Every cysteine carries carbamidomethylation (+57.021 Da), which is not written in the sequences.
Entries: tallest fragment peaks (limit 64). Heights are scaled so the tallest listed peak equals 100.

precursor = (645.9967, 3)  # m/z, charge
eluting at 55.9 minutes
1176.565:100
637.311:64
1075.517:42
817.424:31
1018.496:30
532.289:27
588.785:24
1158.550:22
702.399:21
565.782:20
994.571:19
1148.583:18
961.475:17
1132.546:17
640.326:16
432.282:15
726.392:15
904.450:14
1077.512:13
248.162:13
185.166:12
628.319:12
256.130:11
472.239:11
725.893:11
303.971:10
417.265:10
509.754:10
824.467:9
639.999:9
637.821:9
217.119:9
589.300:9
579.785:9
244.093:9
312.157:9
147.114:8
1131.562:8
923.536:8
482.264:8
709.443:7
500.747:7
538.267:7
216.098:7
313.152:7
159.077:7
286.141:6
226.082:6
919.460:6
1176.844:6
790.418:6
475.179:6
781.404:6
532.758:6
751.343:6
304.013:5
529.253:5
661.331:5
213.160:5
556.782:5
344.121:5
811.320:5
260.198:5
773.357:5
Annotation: y9 = 994.571; prec-17^3 = 640.326; y14^2 isotope = 726.392; y17^2 = 904.450; y14^2 = 725.893; y7 = 824.467; prec-18^3 = 639.999; b2 = 244.093; y1 = 147.114; y8 = 923.536; y6 = 709.443; a2 = 216.098; b2-18 = 226.082; y15^2 = 790.418; y15-18^2 = 781.404; b8-18 = 811.320; y2 = 260.198; b15-18^2 = 773.357
Top candidate: QDIEGGNDIAVDHQALLK
Match probability: 0.99
Other contenders: none
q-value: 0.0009; From protein: Nucleobindin-2a isoform X1 (nucb2a, A0AC58FXX9); Location: 121-138; Organism: Danio rerio; Observed mass: 1934.968 Da; Order taken from the database: G5-I9, H13-L16

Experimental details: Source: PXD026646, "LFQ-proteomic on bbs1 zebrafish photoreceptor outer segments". Species: Danio rerio. Outer segments isolated from dissected retinae, sucrose gradient enrichment, iST kit digestion (trypsin), iRT spike-in; nanoLC C18 (M-Class) on Q Exactive HF-X, DDA top20 HCD, label-free quantification. Recorded for this sample: material: photoreceptor outer segments (retina); genotype: bbs1 knockout; time: adult, 5 months; extract: sucrose gradient enriched outer segments. Proteins were subjected to digestion with trypsin. The spectra were recorded with HCD fragmentation.